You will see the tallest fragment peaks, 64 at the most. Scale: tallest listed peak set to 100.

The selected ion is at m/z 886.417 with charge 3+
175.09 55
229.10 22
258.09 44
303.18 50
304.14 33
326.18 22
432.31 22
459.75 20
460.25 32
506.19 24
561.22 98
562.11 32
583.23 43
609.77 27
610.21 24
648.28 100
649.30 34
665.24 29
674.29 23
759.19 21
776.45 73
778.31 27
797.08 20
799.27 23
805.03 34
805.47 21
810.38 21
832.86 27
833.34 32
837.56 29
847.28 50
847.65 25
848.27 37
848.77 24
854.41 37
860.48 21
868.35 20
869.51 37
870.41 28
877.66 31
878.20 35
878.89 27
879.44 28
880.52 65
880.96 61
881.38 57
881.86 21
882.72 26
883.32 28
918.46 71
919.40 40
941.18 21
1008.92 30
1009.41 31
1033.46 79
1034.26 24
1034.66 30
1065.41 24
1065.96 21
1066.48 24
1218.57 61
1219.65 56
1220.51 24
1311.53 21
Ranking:
- LDQGNLHTSVSSAQ[Deamidated]GQDAAQSEEKR (possible, 60%)
- LDQGNLHTSVSSAQGQ[Deamidated]DAAQSEEKR (unlikely, 25%)
- something else (unlikely, 15%)
Same sequence; the site is what is uncertain.
Ions assigned, assuming the first: {"175.09": "y1", "303.18": "y2", "432.31": "y3", "561.22": "y4", "648.28": "y5", "776.45": "y6", "847.28": "y7", "918.46": "y8", "459.75": "y8(2+)", "1033.46": "y9", "1218.57": "y11", "609.77": "y11(2+)", "674.29": "y12(2+)", "797.08": "y15(2+)", "1009.41": "y19(2+)", "1065.96": "y20(2+)", "810.38": "y23(3+)", "229.10": "b2", "778.31": "b7", "665.24": "y12-H2O(2+)", "837.56": "y16-H2O(2+)", "880.52": "p-H2O(3+)", "562.11": "y4 M+1", "649.30": "y5 M+1", "919.40": "y8 M+1", "1219.65": "y11 M+1"}

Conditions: Species sampled: Homo sapiens. The peptides come from proteins digested with trypsin. Fragment tolerance: 0.5 m/z.